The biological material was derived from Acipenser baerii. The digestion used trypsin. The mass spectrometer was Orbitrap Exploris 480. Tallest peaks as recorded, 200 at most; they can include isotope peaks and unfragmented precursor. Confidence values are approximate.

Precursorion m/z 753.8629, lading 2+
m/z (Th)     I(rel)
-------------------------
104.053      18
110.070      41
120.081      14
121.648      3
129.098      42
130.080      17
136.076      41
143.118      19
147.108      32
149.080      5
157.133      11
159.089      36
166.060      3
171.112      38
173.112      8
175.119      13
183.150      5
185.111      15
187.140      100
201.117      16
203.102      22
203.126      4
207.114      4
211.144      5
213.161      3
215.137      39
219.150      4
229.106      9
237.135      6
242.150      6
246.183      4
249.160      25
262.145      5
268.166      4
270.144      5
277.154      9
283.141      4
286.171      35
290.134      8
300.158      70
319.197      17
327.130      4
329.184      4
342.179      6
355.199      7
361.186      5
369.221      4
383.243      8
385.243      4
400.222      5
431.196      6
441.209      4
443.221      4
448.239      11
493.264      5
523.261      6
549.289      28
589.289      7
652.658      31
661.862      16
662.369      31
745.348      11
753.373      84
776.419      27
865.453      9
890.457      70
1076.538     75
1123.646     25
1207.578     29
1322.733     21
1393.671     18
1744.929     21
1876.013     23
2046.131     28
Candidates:
- LGEMWNNLTEATK - near certain
Formula: C65H103N17O22S
Theoretical neutral mass: 1505.7184 Da
Error: -4.8 ppm
Matched intensity: 36%
Fragment matches: Imm-M = 104.053, a2 = 143.118, Imm-W = 159.089, b2 = 171.112, b3 = 300.158, y3 = 319.197, internal NLT = 329.184, internal NNL = 342.179, b4 = 431.196, y4 = 448.239, y5 = 549.289, y6 = 662.369, prec-NH3^2+ = 745.348, y7 = 776.419, y8 = 890.457, y9 = 1076.538, y10 = 1207.578